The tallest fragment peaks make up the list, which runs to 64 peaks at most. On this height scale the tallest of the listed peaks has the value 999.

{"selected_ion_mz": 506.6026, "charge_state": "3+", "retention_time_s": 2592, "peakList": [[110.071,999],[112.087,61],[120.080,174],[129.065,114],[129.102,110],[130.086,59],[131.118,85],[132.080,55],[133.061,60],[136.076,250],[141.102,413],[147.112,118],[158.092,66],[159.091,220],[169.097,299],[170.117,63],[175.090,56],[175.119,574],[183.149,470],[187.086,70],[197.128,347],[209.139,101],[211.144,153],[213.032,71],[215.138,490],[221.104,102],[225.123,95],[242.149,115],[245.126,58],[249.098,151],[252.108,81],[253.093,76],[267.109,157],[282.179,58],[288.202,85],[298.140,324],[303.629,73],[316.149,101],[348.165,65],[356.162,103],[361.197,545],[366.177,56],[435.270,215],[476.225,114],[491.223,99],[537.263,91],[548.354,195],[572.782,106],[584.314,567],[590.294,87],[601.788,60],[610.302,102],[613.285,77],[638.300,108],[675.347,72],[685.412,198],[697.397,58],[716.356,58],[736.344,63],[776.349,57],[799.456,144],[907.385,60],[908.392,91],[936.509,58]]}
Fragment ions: 175.119 y1; 288.202 y2; 435.270 y3; 548.354 y4; 685.412 y5; 799.456 y6; 936.509 y7; 169.097 b2; 282.179 b3; 158.092 y1-17; 610.302 y10-17^2; 141.102 a2; 110.071 H immonium; 112.087 R-17 immonium; 120.080 F immonium
Interpretation: APLQGDHNHLFIR, 99%
Modified residues: none
Explained intensity: 35%
Stretches of unproven order: A1-P2, Q4-D6

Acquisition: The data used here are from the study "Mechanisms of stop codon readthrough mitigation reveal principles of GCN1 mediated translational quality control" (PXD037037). The study covers Caenorhabditis elegans and Homo sapiens. Peptides were produced with trypsin as the protease. Mass spectrometer: Q Exactive HF. Fragmentation method: HCD.